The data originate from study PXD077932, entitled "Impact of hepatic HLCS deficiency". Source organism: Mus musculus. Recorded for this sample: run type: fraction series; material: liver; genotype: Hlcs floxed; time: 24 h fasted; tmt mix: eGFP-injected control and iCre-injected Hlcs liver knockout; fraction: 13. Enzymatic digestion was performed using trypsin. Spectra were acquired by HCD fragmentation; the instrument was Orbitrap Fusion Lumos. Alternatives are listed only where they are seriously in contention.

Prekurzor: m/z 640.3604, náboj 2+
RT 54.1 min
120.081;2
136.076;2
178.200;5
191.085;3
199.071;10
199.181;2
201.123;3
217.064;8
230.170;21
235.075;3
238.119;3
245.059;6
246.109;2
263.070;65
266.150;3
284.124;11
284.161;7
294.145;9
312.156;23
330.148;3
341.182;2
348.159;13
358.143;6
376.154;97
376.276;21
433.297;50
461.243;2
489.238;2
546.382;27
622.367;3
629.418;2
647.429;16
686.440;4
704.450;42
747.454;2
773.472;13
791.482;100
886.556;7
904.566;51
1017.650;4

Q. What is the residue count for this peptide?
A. Its length is 10 residues.

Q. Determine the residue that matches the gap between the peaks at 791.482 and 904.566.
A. The peaks are 113.084 apart, matching leucine or isoleucine (L/I) with residue mass 113.084.

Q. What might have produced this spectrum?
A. M(ox)DIISGTLGK(tmt), probability 99%

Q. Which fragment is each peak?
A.
m/z 376.276: y1
m/z 433.297: y2
m/z 546.382: y3
m/z 647.429: y4
m/z 704.450: y5
m/z 791.482: y6
m/z 904.566: y7
m/z 1017.650: y8
m/z 263.070: b2
m/z 376.154: b3
m/z 489.238: b4
m/z 629.418: y4-H2O
m/z 686.440: y5-H2O
m/z 773.472: y6-H2O
m/z 886.556: y7-H2O
m/z 199.071: b2-CH4SO
m/z 245.059: b2-H2O
m/z 312.156: b3-CH4SO
m/z 358.143: b3-H2O
m/z 235.075: a2
m/z 348.159: a3
m/z 461.243: a4
m/z 201.123: internal IS
m/z 246.109: internal SGT
m/z 230.170: tag ion

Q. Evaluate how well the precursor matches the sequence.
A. Calc. m/z 640.3601, error +0.5 ppm.